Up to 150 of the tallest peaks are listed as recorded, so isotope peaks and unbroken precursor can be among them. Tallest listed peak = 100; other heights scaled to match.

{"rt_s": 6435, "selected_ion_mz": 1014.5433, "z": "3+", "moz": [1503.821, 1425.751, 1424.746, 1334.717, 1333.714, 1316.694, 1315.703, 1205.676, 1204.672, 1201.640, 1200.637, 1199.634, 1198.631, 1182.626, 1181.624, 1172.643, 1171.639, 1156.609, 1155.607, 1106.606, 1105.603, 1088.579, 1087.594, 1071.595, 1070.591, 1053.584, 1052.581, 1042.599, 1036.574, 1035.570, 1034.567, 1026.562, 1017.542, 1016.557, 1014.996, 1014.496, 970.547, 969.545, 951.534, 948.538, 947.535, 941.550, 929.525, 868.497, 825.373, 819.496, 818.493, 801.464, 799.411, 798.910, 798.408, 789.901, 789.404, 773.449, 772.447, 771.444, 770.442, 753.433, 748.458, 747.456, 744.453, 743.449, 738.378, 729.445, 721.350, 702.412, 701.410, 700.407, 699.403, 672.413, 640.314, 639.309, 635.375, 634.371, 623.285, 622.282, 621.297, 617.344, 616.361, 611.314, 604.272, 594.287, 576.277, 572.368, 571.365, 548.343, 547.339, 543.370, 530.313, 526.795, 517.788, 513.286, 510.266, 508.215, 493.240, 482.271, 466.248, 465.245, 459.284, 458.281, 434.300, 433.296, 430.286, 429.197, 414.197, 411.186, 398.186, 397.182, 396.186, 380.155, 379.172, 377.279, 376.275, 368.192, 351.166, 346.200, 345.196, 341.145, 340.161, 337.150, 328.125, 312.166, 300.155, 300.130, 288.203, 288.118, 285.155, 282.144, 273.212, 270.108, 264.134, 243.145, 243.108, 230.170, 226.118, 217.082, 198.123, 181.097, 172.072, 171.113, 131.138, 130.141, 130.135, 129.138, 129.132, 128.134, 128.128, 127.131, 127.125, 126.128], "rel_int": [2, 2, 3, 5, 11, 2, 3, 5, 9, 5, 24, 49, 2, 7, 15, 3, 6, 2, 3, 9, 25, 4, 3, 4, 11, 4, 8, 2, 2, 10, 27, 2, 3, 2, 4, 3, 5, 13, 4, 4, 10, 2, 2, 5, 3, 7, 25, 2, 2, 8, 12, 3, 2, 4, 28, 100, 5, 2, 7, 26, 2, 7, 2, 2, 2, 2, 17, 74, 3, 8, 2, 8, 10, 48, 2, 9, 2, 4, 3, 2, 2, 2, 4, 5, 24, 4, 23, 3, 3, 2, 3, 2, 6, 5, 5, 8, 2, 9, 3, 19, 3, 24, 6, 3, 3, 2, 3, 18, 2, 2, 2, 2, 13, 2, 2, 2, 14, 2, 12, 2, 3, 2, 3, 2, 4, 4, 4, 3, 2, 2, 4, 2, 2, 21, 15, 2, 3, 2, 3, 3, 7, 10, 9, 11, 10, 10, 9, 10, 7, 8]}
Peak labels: {"376.275": "y1 +K[TMT6plex]", "433.296": "y2 +G", "547.339": "y3 +N", "634.371": "y4 +S", "747.456": "y5 +L", "818.493": "y6 +A", "947.535": "y7 +E", "1034.567": "y8 +S", "517.788": "y8²⁺", "1105.603": "y9 +A", "1204.672": "y10 +V", "1333.714": "y11 +E", "1503.821": "y13 +GI", "345.196": "b1 +[TMT6plex]-D", "458.281": "b2 +I", "571.365": "b3 +L", "700.407": "b4 +E", "771.444": "b5 +A", "868.497": "b6 +P", "969.545": "b7 +T", "1070.591": "b8 +T", "1199.634": "b9 +E", "1424.746": "b11 +PQ", "530.313": "y3-NH3", "616.361": "y4-H2O", "617.344": "y4-NH3", "729.445": "y5-H2O", "801.464": "y6-NH3", "929.525": "y7-H2O", "1016.557": "y8-H2O", "1017.542": "y8-NH3", "1087.594": "y9-H2O", "1088.579": "y9-NH3", "1315.703": "y11-H2O", "753.433": "b5-H2O", "951.534": "b7-H2O", "1052.581": "b8-H2O", "1181.624": "b9-H2O", "430.286": "a2", "543.370": "a3", "672.413": "a4", "743.449": "a5", "941.550": "a7", "1042.599": "a8", "1171.639": "a9", "171.113": "int(GI)", "172.072": "int(NG)", "198.123": "int(PQ-CO)", "217.082": "int(SE)", "226.118": "int(PQ)", "243.108": "int(QN)", "270.108": "int(ASE-H2O)", "282.144": "int(PTT-H2O)", "285.155": "int(NGI)", "288.118": "int(ASE)", "300.130": "int(QNG)", "300.155": "int(PTT)", "340.161": "int(PQN)", "397.182": "int(PQNG)", "414.197": "int(NGIE)", "429.197": "int(PTTE)", "510.266": "int(PQNGI)", "639.309": "int(PQNGIE)", "230.170": "intact tag", "126.128": "reporter", "127.125": "reporter", "127.131": "reporter", "128.128": "reporter", "128.134": "reporter", "129.132": "reporter", "129.138": "reporter", "130.135": "reporter", "130.141": "reporter", "131.138": "reporter", "346.200": "b1 M+1", "377.279": "y1 M+1", "398.186": "int(PQNG) M+1", "434.300": "y2 M+1", "459.284": "b2 M+1", "548.343": "y3 M+1", "572.368": "b3 M+1", "635.375": "y4 M+1", "640.314": "int(PQNGIE) M+1", "701.410": "b4 M+1", "702.412": "b4 M+2", "744.453": "a5 M+1", "748.458": "y5 M+1", "772.447": "b5 M+1", "773.449": "b5 M+2", "819.496": "y6 M+1", "948.538": "y7 M+1", "970.547": "b7 M+1", "1035.570": "y8 M+1", "1036.574": "y8 M+2", "1053.584": "b8-H2O M+1", "1071.595": "b8 M+1", "1106.606": "y9 M+1", "1172.643": "a9 M+1", "1182.626": "b9-H2O M+1", "1200.637": "b9 M+1", "1201.640": "b9 M+2", "1205.676": "y10 M+1", "1334.717": "y11 M+1", "1425.751": "b11 M+1"}
Suggested sequence: [TMT6plex]-DILEAPTTEPQNGIEVASEALSNGK[TMT6plex] 0.99
Molecular formula: C125[13C]8H219N31[15N]2O47
Calculated mass: 3040.5970 Da
Error: +3.6 ppm
Intensity explained: 87%
Neutral mass: 3040.608 Da

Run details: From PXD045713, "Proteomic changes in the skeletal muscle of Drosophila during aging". Material from Drosophila melanogaster was analysed. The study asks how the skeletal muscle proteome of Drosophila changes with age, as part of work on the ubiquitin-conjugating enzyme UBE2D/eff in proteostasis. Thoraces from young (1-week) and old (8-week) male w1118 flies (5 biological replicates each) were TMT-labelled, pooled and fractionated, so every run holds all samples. Recorded for this sample: run type: fraction series; strain: w1118; material: thorax (skeletal muscle), male; mixed conditions: age 1 week and 8 weeks; fraction: 8. Cleavage enzyme: trypsin. Acquisition: HCD on Orbitrap Fusion.